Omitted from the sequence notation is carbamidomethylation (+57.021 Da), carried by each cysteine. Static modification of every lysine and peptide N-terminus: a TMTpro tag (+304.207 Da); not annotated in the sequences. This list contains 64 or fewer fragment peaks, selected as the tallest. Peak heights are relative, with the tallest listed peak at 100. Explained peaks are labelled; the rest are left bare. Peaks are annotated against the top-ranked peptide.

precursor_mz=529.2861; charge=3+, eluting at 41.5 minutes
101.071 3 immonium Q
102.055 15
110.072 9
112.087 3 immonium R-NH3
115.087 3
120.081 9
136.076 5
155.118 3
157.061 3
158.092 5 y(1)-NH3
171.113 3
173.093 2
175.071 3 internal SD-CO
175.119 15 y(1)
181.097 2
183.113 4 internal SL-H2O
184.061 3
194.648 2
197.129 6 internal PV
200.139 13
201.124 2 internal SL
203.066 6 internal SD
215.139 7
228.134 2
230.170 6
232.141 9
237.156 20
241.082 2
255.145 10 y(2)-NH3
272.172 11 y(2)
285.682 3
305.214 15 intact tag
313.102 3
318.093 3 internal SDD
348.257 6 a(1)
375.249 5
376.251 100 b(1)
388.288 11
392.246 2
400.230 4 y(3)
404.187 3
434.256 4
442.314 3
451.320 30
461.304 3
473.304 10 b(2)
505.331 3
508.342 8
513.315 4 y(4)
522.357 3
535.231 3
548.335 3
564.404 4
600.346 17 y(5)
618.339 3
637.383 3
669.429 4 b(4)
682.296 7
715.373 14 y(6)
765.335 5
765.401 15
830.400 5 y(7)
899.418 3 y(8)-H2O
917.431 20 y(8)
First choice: APPVSDDSLQPR
Confidence: 99%
Close rivals: none close
Molecular formula: C62[13C]7H113N17[15N]2O23 | Calculated monoisotopic mass: 1584.8432 Da | Share of listed intensity explained: 53% | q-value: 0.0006 | Residues whose order the peaks leave open: P3-V4

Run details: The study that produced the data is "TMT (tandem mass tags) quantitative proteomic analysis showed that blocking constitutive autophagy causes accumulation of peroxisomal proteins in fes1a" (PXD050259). Origin (species): Arabidopsis thaliana. Conditions of this sample: material: seedlings; medium: MS solid medium. Enzyme: trypsin. Acquisition: HCD on Q Exactive HF.